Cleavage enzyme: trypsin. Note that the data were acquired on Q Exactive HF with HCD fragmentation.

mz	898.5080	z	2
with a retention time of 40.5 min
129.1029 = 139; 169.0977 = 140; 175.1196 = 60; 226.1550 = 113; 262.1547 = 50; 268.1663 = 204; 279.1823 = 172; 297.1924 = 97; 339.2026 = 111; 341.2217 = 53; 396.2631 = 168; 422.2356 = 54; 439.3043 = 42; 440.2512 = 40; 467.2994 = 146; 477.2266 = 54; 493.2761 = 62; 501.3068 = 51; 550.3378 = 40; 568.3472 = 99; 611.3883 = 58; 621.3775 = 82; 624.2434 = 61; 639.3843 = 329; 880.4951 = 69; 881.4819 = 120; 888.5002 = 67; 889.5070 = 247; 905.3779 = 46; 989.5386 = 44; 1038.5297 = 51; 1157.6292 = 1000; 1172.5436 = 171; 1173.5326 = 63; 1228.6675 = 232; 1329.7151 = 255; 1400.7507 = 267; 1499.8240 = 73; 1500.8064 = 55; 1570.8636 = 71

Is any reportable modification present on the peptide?
No.

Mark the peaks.
int. PA 169.0977
y1 175.1196
b2 226.1550
int. PAV 268.1663
b3-H2O 279.1823
b3 297.1924
int. PAVA 339.2026
b4 396.2631
a5 439.3043
int. PAVAT 440.2512
b5 467.2994
b6-H2O 550.3378
b6 568.3472
a7 611.3883
b7-H2O 621.3775
b7 639.3843
y8 888.5002
p-H2O++ 889.5070
y9 989.5386
y11 1157.6292
y12 1228.6675
y13 1329.7151
y14 1400.7507
y15 1499.8240
y16 1570.8636

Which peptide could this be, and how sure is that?
1. KPAVATAPATGQVQSLTR [confident]

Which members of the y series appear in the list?
y1, y8, y9, y11, y12, y13, y14, y15 and y16.